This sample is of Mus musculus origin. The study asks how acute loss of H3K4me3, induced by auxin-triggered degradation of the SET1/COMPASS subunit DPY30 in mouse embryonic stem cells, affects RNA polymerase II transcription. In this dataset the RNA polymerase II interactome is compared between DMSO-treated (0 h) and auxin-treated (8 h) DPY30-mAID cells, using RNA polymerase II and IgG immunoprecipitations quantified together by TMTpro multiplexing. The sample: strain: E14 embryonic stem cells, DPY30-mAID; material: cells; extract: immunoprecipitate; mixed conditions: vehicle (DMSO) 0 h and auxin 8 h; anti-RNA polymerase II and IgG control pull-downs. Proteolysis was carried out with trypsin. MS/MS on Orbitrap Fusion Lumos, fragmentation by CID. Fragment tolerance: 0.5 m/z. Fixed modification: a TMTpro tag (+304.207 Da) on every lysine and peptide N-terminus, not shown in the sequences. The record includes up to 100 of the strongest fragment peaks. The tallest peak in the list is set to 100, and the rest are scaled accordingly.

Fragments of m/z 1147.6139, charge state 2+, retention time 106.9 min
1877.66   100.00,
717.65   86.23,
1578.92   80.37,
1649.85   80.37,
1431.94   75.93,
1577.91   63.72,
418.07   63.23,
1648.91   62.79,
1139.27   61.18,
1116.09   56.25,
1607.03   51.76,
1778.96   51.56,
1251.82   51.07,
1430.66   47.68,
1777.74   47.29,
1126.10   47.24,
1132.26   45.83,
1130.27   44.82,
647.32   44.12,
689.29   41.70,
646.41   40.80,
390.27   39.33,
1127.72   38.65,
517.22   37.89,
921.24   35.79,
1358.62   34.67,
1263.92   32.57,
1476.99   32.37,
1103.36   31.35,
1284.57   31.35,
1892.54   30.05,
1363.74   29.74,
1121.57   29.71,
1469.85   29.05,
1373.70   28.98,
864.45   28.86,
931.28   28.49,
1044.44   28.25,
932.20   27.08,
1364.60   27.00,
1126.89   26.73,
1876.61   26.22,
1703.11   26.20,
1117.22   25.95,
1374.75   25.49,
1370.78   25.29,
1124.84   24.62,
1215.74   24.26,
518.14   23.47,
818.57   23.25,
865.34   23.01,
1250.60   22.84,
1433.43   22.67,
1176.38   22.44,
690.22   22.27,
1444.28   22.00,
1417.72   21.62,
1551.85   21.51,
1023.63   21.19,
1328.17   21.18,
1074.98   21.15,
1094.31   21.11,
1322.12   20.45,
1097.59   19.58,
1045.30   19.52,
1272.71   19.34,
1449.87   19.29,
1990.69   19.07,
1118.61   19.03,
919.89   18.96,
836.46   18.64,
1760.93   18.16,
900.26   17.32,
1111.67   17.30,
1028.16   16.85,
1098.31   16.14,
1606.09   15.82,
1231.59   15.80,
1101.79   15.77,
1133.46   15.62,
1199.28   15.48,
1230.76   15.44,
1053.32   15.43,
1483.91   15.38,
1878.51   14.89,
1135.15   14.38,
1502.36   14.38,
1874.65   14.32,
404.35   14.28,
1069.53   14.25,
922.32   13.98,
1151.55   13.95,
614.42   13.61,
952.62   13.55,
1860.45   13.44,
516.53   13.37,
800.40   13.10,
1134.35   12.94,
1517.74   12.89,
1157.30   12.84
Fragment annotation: 689.29 [y6], 818.57 [y7], 931.28 [y8], 1044.44 [y9], 1272.71 [y11], 1373.70 [y12], 1430.66 [y13], 1577.91 [y14], 1648.91 [y15], 1777.74 [y16], 418.07 [b1], 517.22 [b2], 646.41 [b3], 717.65 [b4], 864.45 [b5], 1151.55 [b8], 1250.60 [b9], 1363.74 [b10], 1476.99 [b11], 800.40 [y7-H2O], 390.27 [a1], 836.46 [a5], 690.22 [y6 13C], 1045.30 [y9 13C], 1364.60 [b10 13C], 1374.75 [y12 13C]
Plausible peptides:
1. IVEAFGTEVLLENGDIDR, probability 99%
Molecular formula: C95[13C]7H165N23[15N]2O34; Share of listed intensity explained: 31%; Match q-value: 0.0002; Protein's organism: Mus musculus; Observed mass: 2293.213 Da